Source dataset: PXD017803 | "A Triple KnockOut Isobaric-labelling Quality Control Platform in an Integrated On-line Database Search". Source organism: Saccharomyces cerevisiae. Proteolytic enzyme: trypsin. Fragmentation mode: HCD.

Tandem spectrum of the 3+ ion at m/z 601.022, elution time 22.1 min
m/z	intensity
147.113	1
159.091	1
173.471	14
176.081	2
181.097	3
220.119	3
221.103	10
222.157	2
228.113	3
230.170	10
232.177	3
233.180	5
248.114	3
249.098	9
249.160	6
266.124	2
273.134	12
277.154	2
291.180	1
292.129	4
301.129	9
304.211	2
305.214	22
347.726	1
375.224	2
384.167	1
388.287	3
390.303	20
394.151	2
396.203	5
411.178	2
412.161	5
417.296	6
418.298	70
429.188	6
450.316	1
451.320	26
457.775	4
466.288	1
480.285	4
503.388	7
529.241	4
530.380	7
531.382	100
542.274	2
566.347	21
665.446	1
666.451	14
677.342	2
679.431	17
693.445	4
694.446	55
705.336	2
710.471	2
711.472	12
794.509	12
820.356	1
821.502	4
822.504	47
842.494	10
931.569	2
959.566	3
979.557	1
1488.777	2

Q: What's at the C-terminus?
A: Lysine [K].

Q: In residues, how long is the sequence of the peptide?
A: It contains 9 residues.

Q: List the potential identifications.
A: (itraq8)-LLYQHYLDK(itraq8)
Confidence: very high, 99%
Runners-up: none

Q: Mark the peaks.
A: {"y1": 451.32, "y2": 566.35, "y3": 679.43, "y4": 842.49, "y5": 979.56, "b1": 418.30, "b2": 531.38, "b3": 694.45, "b4": 822.50, "b5": 959.57, "b5++": 480.29, "a1": 390.30, "a2": 503.39, "a3": 666.45, "a4": 794.51, "a5": 931.57, "int. LY-CO": 249.16, "int. QH": 266.12, "int. HY-CO": 273.13, "int. LY": 277.15, "int. YQ": 292.13, "int. HY": 301.13, "int. YQH": 429.19, "int. HYLD": 529.24, "int. LYQH": 542.27, "intact tag": 305.21}